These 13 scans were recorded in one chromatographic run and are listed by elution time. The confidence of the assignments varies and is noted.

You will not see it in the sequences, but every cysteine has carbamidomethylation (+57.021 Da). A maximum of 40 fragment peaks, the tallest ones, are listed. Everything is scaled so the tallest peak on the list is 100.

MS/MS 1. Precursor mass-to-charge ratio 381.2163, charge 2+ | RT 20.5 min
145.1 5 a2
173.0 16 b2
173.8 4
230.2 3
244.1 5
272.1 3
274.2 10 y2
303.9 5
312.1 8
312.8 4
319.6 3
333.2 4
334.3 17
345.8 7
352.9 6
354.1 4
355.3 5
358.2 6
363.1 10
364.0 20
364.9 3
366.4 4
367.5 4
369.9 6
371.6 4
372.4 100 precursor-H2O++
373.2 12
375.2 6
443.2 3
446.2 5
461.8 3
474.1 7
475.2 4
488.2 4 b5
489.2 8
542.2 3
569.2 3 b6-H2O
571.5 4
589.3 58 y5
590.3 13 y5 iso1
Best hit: ATDTVVR
Confidence: 0.85
Modified residues: none | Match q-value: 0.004 | Neutral mass: 760.418 Da

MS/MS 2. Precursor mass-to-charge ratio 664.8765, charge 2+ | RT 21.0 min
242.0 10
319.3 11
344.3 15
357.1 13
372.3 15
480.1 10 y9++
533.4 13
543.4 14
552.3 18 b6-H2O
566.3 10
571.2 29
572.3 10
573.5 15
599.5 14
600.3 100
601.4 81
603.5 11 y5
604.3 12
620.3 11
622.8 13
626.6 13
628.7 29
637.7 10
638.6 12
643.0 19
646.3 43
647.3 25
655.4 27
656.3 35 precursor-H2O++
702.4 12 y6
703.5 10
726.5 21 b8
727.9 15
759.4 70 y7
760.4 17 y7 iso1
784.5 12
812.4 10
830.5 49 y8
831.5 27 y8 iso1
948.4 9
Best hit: LAGEKAGVAQTQR
Confidence: 0.95
Modified residues: none | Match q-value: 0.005 | Neutral mass: 1327.738 Da

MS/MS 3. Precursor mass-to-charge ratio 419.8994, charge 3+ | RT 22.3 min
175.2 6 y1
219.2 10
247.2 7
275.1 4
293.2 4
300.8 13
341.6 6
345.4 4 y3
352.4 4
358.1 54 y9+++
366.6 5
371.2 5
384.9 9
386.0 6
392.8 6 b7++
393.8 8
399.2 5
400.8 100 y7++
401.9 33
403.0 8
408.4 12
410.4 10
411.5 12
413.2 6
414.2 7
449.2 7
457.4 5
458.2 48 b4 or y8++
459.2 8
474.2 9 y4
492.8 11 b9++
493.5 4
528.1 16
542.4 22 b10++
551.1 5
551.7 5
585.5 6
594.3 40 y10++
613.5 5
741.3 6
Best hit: ADRDGLREAVR
Confidence: 0.80
Neutral mass: 1256.676 Da

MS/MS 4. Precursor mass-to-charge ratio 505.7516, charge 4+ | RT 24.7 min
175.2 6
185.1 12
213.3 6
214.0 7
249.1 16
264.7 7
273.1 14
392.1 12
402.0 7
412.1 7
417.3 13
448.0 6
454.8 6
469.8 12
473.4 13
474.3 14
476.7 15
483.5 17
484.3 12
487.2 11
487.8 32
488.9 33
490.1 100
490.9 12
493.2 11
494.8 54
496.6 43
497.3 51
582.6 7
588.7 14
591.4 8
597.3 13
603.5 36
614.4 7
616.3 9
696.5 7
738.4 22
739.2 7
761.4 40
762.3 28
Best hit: none found
Neutral mass: 2018.977 Da

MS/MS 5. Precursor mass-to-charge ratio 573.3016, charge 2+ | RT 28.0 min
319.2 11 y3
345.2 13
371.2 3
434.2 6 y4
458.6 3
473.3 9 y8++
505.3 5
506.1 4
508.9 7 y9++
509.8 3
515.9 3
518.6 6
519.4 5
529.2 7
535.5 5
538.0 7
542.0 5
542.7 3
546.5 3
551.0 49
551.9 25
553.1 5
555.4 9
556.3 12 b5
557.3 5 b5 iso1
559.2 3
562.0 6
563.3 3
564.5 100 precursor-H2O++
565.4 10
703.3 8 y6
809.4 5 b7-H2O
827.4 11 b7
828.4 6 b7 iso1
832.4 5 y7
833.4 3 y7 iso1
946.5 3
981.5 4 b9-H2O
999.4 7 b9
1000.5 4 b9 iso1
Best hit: EALELRDGDK
Confidence: 0.98
Modified residues: none | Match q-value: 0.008 | Neutral mass: 1144.589 Da

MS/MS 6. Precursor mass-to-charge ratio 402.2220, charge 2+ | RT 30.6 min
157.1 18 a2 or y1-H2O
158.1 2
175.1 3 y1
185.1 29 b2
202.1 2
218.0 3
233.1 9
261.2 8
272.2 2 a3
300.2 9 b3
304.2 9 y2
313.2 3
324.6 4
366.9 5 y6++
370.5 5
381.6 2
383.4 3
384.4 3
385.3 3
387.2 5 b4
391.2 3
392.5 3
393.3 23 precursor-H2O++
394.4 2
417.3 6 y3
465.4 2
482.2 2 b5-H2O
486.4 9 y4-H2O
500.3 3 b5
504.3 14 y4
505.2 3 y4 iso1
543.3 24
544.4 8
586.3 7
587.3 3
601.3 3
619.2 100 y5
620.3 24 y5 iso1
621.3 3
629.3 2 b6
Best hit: ALDSIER
Confidence: 0.95
Modified residues: none | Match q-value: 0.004 | Neutral mass: 802.429 Da

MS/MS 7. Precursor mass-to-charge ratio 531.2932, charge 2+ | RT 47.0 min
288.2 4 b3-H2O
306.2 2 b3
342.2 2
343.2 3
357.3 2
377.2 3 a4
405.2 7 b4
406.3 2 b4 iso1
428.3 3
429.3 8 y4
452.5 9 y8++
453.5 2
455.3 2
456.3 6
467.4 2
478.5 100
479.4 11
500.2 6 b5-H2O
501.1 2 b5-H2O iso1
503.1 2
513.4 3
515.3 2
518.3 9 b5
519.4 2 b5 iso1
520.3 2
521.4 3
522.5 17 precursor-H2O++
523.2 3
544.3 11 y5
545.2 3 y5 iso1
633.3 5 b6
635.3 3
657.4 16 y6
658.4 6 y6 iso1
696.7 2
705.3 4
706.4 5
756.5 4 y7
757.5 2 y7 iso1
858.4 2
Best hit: GTFVLDPQGK
Confidence: 0.99
Modified residues: none | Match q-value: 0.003 | Neutral mass: 1060.572 Da

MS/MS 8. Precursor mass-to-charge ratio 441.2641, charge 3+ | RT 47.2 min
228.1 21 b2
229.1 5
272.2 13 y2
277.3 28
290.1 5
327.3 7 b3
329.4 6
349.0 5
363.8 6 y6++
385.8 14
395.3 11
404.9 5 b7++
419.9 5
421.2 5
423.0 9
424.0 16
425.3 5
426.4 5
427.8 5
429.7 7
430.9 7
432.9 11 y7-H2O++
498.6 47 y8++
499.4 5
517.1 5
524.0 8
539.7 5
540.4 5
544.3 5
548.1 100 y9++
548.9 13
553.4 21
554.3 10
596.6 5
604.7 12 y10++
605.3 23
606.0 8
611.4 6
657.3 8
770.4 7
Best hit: LNVLRPDIEPR
Confidence: 0.40
Could also be: LNVLRPDLEPR (0.40)
Neutral mass: 1320.770 Da

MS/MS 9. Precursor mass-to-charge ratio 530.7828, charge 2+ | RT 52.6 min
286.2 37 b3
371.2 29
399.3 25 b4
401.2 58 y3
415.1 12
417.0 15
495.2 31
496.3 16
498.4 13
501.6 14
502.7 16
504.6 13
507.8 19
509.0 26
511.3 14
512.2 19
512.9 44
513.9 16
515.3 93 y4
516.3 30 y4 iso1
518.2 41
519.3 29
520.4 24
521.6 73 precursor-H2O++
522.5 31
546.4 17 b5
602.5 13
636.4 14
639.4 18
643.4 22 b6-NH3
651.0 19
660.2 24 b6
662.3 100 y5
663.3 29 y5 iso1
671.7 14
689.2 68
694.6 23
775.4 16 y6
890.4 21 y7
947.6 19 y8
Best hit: IGDLFNPER
Confidence: 0.95
Modified residues: none | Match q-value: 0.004 | Neutral mass: 1059.551 Da

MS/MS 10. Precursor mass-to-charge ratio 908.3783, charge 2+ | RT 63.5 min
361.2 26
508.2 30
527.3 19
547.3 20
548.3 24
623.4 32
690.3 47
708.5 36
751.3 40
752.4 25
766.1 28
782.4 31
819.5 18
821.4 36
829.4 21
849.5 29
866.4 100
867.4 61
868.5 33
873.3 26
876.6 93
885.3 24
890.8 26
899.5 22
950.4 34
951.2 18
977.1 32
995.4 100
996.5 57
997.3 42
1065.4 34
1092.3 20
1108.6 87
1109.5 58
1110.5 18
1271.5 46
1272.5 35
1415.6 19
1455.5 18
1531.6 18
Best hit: no reliable match
Neutral mass: 1814.742 Da

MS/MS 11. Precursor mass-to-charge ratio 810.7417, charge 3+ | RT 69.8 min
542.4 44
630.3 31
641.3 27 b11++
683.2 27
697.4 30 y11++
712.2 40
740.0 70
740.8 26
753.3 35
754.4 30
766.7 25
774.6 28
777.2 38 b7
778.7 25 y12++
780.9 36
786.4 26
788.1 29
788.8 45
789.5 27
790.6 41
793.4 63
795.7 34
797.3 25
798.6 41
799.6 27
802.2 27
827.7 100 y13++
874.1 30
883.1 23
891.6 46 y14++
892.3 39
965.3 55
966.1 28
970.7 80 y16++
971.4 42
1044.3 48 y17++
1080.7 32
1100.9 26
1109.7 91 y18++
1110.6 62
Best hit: IVMFSAQPYDERSFDEVLQR
Confidence: 0.80
Neutral mass: 2429.203 Da

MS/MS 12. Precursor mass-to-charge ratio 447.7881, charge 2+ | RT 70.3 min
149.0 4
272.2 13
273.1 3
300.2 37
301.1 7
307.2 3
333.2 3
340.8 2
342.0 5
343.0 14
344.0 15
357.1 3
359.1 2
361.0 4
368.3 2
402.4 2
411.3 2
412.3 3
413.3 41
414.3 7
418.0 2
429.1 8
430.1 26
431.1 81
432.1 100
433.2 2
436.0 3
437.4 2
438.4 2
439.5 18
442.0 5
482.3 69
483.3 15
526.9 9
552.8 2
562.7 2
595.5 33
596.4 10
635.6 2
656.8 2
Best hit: none found
Neutral mass: 893.562 Da

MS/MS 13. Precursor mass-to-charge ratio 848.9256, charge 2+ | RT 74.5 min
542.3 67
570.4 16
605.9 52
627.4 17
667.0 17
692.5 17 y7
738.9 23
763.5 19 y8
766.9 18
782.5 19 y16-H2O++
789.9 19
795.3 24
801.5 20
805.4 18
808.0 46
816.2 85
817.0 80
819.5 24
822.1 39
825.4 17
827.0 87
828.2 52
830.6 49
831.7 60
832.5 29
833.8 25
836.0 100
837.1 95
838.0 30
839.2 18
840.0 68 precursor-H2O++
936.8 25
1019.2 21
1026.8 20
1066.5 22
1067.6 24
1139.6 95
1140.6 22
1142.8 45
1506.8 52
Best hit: DVGAAFEMLASNTVSGK
Confidence: 0.55
Neutral mass: 1695.837 Da

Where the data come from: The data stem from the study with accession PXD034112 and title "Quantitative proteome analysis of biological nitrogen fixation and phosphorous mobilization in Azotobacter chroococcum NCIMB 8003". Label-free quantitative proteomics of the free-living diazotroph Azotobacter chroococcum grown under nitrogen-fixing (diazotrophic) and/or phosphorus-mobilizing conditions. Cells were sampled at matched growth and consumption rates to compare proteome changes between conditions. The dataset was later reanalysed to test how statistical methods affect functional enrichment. Cells washed in phosphate buffer, sonicated, proteins precipitated with 2D Clean-Up kit, resuspended in urea buffer; label-free LC-MS/MS on Orbitrap Fusion. Digested with trypsin. Fragment spectra were generated by CID and measured on Orbitrap Fusion. Fragment tolerance: 0.5 m/z.